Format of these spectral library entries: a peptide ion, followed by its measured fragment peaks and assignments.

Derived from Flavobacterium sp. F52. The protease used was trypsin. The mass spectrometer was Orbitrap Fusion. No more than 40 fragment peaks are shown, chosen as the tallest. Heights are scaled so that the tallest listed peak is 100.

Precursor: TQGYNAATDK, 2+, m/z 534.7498
230.117 | 3
278.113 | 2 = internal-YN
287.136 | 4 = b3
287.153 | 2
335.139 | 2
363.187 | 14 = y3
364.195 | 3
406.175 | 3
434.223 | 12 = y4
450.196 | 2 = b4
475.221 | 8 = y9-H2O²⁺
475.723 | 8 = y9-H2O²⁺ M+1
484.227 | 2 = y9²⁺
484.730 | 2 = y9²⁺ M+1
486.701 | 2
495.713 | 10
505.259 | 14 = y5
508.227 | 7
517.204 | 6
517.231 | 11
525.743 | 5 = precursor-H2O²⁺
526.244 | 7
526.738 | 4
526.771 | 4
543.217 | 5
578.258 | 2
602.277 | 2 = y6-NH3
619.301 | 22 = y6
675.266 | 2
688.303 | 2 = b7-H2O
693.276 | 2
757.415 | 9
782.363 | 14 = y7
795.359 | 2
808.358 | 2
821.375 | 3 = y8-H2O
822.366 | 2 = y8-NH3
839.386 | 100 = y8
950.419 | 14 = y9-NH3
967.447 | 4 = y9
Conf.: 99%